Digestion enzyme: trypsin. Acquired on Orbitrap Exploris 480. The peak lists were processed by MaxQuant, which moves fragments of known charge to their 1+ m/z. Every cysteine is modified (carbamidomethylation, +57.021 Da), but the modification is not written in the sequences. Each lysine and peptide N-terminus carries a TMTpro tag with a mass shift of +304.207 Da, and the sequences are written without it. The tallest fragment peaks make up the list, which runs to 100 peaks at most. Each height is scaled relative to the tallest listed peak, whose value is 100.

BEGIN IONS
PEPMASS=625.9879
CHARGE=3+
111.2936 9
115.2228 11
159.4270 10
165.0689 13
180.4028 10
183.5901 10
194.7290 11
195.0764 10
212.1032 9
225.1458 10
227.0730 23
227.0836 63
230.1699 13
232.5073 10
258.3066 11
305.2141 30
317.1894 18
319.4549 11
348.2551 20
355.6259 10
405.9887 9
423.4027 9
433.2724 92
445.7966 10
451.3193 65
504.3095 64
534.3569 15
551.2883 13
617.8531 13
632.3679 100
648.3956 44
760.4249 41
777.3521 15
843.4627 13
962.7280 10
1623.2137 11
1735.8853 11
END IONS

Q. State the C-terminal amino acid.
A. Lysine [K].

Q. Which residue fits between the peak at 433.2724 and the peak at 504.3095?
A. Gap of 71.0371 observed, consistent with residue mass 71.0371 for alanine (A).

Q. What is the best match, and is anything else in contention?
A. QAQQM(+15.99)QENM(+15.99)K
Confidence: 98%

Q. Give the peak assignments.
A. 305.21: whole tag | 433.27: b1 | 451.32: y1 | 504.31: b2 | 534.36: y2-CH4SO | 632.37: b3 | 648.40: y3-CH4SO | 760.42: b4 | 843.46: b5-CH4SO

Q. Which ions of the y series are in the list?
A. y1.

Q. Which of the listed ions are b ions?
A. b1, b2, b3 and b4.

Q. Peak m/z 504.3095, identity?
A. The peak at m/z 504.3095 comes from b2, that is, the first 2 residues (QA), charge 1+.